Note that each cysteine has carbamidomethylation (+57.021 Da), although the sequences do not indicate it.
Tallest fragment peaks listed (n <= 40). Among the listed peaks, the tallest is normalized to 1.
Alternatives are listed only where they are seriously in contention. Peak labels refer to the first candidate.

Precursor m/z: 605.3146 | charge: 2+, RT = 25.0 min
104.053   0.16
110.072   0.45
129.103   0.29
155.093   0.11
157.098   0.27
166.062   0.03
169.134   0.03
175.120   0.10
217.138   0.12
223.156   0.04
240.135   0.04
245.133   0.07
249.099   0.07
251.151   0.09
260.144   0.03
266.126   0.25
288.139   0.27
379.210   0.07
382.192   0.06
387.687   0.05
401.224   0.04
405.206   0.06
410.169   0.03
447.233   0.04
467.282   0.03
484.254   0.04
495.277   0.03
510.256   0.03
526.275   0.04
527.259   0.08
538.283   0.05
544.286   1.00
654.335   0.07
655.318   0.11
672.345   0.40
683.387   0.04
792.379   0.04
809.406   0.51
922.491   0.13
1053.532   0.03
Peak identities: 544.29: y6 | 809.41: y8 | 110.07: imm(H) | 672.35: y7 | 129.10: a1 | 288.14: b2 | 157.10: b1 | 266.13: internal HQ | 104.05: imm(M) | 922.49: y9 | 217.14: internal MI-28 | 655.32: y7-17 | 175.12: y1 | 251.15: internal IH | 654.34: y7-18 | 245.13: internal MI | 379.21: internal IHQ | 382.19: internal MIH | 405.21: y8(2+) | 538.28: b4 | 447.23: y5 | 792.38: y8-17 | 401.22: b3 | 223.16: internal IH-28 | 526.28: y6-18 | 1053.53: y10 | 260.14: a2
Assignment: (+43.01)-IMIHQPSGGAR
Confidence: very high, 99%
PTMs: carbamylation on the N-terminus; Chemical formula: C50H84N18O15S; Error: +5.1 ppm; Explained intensity: 89%; Bond coverage: 7 of 10; Residues whose order the peaks leave open: S7-A10

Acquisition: The sample comes from Homo sapiens. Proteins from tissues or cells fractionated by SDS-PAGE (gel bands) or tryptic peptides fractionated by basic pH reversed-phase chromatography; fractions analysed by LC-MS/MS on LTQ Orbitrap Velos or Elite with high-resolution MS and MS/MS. The sample: clinical group: histologically normal; time: adult; material: CD4+ T cells; extract: basic reversed-phase peptide fractionation; method: basic reversed-phase fractionation, LTQ Orbitrap Velos; fraction: 08. For digestion, trypsin was used. Fragmentation method: HCD.